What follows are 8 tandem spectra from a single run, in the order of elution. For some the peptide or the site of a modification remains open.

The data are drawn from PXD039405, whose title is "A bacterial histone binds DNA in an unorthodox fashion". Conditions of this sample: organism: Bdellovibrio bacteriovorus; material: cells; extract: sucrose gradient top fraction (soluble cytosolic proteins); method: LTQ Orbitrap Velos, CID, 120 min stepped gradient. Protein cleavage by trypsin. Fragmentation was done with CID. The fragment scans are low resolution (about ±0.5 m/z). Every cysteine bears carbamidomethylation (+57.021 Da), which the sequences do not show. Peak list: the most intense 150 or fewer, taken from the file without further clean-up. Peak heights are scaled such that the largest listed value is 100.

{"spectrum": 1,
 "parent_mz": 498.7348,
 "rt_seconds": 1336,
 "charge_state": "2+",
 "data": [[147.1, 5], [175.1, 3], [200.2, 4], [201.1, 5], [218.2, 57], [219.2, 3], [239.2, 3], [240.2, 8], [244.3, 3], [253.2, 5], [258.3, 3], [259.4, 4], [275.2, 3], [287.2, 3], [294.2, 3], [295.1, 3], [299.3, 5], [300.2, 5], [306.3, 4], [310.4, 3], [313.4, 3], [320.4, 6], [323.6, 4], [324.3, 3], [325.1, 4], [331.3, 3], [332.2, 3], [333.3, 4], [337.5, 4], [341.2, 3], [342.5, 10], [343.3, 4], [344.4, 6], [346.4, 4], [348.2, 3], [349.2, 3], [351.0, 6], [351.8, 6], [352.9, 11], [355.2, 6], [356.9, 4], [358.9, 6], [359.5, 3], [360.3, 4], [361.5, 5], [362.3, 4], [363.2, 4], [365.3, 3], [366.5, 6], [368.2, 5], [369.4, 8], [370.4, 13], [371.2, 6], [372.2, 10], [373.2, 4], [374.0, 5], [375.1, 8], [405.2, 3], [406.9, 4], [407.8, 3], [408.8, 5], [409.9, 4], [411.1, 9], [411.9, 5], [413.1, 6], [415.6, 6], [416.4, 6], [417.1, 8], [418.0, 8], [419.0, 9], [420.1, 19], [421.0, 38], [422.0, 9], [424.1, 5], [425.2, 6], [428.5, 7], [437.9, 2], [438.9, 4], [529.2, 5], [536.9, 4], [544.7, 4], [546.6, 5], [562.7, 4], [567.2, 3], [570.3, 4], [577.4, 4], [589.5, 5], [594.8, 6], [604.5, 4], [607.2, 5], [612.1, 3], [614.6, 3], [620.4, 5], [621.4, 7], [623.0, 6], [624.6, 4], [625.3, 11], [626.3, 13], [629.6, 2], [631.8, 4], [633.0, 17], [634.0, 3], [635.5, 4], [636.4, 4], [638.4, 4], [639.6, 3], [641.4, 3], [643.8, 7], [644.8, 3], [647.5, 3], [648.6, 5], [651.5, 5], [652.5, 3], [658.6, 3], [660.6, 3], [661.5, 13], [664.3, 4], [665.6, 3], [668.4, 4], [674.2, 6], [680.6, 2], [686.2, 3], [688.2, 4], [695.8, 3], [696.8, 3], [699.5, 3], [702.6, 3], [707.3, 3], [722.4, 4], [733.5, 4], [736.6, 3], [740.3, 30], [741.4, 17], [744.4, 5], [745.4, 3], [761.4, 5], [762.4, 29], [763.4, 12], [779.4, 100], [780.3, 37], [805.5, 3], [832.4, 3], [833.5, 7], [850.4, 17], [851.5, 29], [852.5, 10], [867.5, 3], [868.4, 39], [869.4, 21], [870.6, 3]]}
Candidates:
1. KQDEYDAK, probable, 85%
2. something else, outside chance, 15%
Calculated monoisotopic mass: 995.4560 Da; Matched intensity: 41%
Ions assigned: 147.1 y(1) | 218.2 y(2) | 239.2 b(2)-H2O | 240.2 b(2)-NH3 | 333.3 y(3) | 355.2 b(3)-NH3 | 372.2 b(3) | 625.3 y(5) | 664.3 b(5) | 740.3 y(6) | 741.4 y(6)+i | 761.4 b(6)-H2O | 762.4 b(6)-NH3 | 763.4 b(6)-NH3+i | 779.4 b(6) | 780.3 b(6)+i | 832.4 b(7)-H2O | 850.4 b(7) | 851.5 y(7)-NH3 | 852.5 y(7)-NH3+i | 868.4 y(7) | 869.4 y(7)+i

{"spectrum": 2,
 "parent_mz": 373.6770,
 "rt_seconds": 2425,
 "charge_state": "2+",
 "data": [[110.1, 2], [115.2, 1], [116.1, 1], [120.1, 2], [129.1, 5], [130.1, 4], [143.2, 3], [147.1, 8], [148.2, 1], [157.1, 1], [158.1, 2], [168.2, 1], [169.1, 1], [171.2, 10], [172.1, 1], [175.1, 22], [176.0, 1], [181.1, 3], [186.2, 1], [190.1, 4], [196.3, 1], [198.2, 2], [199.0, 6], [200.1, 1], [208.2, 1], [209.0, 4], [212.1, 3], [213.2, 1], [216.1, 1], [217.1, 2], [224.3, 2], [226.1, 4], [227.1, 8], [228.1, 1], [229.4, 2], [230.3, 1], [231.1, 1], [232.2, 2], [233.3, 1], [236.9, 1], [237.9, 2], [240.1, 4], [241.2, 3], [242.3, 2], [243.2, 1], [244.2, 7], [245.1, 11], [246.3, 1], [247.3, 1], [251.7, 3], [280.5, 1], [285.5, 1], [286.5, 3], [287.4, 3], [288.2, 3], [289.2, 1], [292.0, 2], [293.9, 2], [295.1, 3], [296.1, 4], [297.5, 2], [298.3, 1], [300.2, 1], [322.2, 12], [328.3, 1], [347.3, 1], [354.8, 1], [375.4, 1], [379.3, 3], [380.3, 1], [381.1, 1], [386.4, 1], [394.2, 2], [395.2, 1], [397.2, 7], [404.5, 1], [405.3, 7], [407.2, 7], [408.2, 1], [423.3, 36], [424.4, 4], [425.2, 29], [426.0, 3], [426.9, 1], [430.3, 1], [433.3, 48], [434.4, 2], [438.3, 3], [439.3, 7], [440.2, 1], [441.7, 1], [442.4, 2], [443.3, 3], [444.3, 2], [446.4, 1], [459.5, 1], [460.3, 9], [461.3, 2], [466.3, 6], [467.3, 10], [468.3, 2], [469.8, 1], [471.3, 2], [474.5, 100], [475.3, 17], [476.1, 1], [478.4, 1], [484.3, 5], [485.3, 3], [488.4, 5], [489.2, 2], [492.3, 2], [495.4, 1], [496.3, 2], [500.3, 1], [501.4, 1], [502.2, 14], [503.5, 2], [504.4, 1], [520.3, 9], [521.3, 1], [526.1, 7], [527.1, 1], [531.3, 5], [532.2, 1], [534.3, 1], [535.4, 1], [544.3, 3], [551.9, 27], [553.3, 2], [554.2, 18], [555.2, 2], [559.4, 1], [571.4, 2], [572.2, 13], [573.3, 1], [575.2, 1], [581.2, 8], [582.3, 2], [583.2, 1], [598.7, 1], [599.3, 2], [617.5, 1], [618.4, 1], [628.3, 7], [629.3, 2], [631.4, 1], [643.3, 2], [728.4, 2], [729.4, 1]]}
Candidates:
1. EPSSNGR, outside chance, 30%
2. something else, favoured, 70%
Ions assigned: 158.1 y(1)-NH3 | 175.1 y(1) | 199.0 a(2) | 209.0 b(2)-H2O | 227.1 b(2) | 232.2 y(2) | 296.1 b(3)-H2O | 433.3 y(4) | 434.4 y(4)+i | 502.2 y(5)-H2O | 520.3 y(5) | 521.3 y(5)+i | 554.2 b(6)-H2O | 572.2 b(6) | 573.3 b(6)+i | 599.3 y(6)-H2O

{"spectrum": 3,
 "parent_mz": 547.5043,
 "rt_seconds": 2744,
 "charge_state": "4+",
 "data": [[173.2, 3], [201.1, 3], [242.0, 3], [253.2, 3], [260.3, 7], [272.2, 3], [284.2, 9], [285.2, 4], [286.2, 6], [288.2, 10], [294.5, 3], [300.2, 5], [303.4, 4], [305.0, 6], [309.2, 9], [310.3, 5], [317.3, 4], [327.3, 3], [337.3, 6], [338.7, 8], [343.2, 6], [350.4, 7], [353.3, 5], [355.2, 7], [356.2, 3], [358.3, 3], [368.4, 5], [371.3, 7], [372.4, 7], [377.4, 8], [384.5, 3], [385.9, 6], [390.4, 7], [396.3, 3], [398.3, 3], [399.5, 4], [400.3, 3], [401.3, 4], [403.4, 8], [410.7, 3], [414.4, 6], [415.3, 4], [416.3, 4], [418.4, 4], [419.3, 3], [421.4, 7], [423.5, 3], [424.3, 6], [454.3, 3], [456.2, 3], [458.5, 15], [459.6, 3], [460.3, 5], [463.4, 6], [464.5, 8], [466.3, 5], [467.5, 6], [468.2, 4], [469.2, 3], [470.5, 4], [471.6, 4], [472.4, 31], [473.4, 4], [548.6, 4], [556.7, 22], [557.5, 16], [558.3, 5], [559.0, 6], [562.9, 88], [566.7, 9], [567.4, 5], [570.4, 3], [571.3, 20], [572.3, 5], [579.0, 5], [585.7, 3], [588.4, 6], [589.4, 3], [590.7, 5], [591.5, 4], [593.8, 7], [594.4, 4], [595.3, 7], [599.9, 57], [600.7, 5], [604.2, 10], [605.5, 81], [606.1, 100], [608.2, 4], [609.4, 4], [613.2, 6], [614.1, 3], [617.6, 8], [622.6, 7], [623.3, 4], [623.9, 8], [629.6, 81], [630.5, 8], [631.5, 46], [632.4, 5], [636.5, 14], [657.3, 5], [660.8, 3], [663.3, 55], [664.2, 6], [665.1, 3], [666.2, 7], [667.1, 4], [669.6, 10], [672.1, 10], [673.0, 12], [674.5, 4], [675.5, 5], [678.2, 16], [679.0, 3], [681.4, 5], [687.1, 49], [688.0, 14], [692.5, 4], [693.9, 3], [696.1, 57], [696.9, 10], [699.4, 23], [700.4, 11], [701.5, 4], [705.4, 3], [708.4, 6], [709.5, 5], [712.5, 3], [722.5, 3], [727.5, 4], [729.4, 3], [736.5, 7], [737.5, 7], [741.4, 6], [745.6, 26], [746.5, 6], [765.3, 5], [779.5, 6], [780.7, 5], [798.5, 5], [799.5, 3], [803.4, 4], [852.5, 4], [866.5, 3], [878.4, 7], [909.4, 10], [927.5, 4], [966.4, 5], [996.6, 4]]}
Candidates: unidentified

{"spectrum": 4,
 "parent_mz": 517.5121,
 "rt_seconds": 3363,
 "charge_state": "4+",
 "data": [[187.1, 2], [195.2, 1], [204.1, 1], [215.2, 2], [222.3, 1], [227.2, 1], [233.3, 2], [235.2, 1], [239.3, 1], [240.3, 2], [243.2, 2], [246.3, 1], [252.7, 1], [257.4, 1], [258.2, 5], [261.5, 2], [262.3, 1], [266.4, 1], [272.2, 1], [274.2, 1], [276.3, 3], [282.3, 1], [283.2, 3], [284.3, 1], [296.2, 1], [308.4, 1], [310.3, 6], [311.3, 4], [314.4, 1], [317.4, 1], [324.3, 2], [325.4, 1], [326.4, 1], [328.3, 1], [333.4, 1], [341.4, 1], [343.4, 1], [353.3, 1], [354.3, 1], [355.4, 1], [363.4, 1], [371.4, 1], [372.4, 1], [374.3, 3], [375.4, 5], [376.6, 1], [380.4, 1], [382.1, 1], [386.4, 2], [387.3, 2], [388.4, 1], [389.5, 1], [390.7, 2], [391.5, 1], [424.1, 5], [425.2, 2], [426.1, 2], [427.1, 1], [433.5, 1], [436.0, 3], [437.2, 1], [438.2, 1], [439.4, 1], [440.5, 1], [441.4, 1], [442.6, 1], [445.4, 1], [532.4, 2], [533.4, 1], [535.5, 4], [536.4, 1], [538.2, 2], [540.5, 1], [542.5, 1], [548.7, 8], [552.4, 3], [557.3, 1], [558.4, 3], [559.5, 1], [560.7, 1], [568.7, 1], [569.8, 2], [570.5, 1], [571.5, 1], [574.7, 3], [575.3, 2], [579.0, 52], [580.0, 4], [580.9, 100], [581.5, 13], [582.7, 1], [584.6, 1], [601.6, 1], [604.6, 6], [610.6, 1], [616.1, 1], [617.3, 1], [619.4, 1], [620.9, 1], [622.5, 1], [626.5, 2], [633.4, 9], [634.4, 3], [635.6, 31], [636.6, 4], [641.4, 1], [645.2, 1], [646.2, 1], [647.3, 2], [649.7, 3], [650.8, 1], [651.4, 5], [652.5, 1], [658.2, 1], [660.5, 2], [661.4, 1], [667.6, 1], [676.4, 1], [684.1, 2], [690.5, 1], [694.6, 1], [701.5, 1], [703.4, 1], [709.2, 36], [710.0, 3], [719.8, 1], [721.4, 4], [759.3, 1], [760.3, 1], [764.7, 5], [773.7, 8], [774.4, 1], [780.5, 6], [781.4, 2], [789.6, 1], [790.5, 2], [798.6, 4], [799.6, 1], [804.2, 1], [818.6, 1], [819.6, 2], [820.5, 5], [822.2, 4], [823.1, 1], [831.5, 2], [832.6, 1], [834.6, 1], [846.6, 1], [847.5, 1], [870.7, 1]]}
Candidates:
1. QGAAPPEFISTHPSDQTRK, probable, 95%
Calculated monoisotopic mass: 2066.0181 Da; Matched intensity: 53%; From protein: Peptidase M48 domain-containing protein (B9G79_08795, A0A1Z3N889)
Ions assigned: 535.5 y(9)^2 | 579.0 y(10)^2 | 580.9 y(15)^3 | 633.4 b(7)-H2O | 634.4 b(7)-H2O+i | 635.6 y(11)^2 | 651.4 b(7) | 652.5 b(7)+i | 709.2 y(12)^2 | 773.7 y(13)^2 | 780.5 b(8)-H2O | 798.6 b(8) | 799.6 b(8)+i

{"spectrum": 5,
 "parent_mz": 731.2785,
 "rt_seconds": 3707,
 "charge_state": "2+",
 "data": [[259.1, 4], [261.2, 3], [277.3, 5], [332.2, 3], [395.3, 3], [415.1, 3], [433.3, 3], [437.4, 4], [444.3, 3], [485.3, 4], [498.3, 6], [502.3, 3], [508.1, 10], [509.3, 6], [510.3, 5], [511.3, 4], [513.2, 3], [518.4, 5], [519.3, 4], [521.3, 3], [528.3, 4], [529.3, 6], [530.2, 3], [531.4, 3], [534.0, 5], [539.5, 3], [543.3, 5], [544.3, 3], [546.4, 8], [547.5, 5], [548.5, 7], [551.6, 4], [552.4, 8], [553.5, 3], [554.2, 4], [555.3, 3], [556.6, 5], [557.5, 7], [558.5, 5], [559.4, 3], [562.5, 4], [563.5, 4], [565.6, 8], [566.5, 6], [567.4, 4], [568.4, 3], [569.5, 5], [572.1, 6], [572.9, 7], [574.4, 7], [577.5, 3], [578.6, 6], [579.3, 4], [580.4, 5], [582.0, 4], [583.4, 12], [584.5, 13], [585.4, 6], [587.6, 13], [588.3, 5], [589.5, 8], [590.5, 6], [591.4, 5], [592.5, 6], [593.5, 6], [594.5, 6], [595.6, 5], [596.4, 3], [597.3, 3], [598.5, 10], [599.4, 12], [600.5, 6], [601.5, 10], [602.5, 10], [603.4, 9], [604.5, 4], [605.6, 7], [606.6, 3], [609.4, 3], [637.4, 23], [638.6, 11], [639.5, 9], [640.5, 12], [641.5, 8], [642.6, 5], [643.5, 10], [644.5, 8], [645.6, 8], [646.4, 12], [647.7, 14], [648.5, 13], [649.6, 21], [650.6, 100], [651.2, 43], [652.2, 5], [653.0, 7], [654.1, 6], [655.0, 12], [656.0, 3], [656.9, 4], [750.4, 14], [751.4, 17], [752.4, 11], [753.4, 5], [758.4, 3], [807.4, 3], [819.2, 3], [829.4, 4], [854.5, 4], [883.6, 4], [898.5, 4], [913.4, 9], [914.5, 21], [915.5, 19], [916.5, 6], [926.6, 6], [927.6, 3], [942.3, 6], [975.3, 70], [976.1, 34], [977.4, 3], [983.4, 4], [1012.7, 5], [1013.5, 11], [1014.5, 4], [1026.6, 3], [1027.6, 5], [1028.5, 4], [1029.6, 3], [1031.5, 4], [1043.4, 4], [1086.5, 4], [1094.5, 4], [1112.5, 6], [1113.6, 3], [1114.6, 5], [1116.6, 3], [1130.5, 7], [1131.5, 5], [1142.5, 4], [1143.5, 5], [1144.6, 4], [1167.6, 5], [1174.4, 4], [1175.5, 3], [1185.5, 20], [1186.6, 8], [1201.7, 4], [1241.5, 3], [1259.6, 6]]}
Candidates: no reliable match

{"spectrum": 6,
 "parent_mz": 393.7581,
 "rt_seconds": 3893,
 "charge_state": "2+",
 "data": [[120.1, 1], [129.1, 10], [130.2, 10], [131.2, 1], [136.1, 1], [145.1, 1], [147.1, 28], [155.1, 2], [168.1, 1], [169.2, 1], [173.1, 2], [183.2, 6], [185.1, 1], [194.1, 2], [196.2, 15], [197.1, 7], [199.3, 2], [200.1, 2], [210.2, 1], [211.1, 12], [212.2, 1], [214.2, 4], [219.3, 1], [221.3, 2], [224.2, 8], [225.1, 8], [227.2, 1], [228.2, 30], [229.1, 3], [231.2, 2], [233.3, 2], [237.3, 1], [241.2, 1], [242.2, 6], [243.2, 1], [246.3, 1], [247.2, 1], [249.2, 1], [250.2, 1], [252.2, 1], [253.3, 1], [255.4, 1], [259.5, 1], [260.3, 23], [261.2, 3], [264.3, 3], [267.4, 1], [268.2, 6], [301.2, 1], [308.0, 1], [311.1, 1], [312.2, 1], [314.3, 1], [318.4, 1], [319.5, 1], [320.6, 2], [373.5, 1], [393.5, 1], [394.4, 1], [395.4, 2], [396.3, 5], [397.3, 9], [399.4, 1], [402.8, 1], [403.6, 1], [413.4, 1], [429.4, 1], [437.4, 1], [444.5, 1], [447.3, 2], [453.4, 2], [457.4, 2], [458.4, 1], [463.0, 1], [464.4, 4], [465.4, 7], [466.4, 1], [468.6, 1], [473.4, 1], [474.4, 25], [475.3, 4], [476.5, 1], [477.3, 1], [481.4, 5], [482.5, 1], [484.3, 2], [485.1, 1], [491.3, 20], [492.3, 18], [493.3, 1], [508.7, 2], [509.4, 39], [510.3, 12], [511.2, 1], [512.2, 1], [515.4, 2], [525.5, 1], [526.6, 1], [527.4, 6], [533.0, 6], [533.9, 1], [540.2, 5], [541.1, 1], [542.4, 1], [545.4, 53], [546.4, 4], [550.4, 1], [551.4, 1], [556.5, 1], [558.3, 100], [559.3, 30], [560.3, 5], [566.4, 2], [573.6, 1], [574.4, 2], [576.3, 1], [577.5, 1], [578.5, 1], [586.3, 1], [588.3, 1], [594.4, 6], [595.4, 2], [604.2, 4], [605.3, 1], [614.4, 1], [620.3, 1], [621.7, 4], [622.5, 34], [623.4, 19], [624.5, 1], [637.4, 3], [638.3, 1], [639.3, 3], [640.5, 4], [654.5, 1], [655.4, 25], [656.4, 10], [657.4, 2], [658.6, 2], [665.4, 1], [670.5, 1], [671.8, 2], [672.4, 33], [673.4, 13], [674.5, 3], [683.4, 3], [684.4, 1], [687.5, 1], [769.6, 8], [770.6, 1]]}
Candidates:
1. QLATLIK, favoured, 75%
2. something else, outside chance, 25%
Ions assigned: 129.1 y(1)-H2O | 130.2 y(1)-NH3 | 147.1 y(1) | 214.2 a(2) | 224.2 b(2)-H2O | 260.3 y(2) | 396.3 b(4)-H2O | 397.3 b(4)-NH3 | 457.4 y(4)-NH3 | 474.4 y(4) | 475.3 y(4)+i | 509.4 b(5)-H2O | 545.4 y(5) | 546.4 y(5)+i | 622.5 b(6)-H2O

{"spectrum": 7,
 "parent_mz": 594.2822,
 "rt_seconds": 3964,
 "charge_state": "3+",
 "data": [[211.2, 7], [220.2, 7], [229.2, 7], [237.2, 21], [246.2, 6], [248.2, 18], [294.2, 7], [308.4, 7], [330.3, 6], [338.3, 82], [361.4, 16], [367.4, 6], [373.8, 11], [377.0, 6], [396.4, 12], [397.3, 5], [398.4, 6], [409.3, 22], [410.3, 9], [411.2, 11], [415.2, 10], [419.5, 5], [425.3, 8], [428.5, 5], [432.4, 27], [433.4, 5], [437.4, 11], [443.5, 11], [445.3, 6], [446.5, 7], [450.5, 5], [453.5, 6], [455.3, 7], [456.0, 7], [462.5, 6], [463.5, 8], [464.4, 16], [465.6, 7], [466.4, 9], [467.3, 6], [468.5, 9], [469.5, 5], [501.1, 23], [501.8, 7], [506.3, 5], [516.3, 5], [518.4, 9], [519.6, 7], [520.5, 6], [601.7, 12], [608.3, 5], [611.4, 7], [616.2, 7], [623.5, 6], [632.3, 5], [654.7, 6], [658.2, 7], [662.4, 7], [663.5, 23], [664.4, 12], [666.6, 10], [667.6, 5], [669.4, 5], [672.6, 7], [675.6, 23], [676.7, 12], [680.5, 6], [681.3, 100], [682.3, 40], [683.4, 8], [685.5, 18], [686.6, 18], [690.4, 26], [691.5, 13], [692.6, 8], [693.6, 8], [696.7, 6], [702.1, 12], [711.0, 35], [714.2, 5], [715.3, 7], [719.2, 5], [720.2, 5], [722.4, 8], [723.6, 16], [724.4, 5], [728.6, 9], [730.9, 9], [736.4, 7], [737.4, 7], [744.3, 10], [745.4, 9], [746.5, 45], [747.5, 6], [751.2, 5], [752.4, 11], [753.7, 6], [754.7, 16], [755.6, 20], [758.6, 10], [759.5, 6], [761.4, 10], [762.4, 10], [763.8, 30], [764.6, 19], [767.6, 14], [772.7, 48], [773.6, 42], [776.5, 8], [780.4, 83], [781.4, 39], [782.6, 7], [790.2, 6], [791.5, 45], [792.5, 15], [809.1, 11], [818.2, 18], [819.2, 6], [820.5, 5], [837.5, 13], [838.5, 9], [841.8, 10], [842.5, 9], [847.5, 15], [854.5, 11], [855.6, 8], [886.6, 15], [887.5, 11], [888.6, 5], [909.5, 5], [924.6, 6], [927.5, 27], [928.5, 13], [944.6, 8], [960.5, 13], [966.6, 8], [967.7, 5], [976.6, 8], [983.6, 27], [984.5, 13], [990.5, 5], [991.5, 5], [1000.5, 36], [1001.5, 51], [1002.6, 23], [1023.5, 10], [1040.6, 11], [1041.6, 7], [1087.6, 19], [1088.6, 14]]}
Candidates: no reliable match

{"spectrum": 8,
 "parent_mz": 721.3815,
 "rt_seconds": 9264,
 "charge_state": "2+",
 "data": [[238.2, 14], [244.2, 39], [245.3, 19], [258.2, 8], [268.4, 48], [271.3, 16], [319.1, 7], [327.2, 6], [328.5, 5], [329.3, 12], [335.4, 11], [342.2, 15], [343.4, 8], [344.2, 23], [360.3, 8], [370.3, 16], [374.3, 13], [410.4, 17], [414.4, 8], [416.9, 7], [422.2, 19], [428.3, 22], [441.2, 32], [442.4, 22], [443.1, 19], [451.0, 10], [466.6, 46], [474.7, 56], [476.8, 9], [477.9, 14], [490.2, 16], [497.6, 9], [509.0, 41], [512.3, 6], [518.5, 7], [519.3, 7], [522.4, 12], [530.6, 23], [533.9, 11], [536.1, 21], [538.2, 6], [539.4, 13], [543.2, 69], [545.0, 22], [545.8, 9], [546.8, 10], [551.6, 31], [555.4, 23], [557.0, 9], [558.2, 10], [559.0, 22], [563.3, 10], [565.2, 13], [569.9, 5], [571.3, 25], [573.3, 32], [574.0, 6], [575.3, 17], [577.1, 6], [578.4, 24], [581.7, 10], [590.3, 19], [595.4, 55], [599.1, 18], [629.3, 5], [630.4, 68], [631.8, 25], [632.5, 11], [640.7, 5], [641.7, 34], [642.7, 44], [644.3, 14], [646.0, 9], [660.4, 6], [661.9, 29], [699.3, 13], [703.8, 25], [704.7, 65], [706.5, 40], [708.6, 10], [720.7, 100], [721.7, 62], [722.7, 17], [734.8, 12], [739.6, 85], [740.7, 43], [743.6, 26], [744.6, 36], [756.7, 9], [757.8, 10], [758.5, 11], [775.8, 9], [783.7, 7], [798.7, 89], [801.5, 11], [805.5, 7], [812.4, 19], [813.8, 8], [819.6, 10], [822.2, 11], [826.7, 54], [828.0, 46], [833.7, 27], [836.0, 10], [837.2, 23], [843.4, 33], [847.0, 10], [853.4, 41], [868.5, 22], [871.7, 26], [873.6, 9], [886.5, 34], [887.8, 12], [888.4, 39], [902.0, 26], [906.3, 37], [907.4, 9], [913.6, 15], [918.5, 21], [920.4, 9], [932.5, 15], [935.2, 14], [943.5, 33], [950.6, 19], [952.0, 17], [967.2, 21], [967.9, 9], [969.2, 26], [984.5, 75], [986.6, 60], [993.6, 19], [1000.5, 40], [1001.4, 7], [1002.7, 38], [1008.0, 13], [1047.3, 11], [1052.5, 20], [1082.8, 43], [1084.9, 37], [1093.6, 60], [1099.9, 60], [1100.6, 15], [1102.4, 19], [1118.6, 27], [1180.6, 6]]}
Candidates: no confident match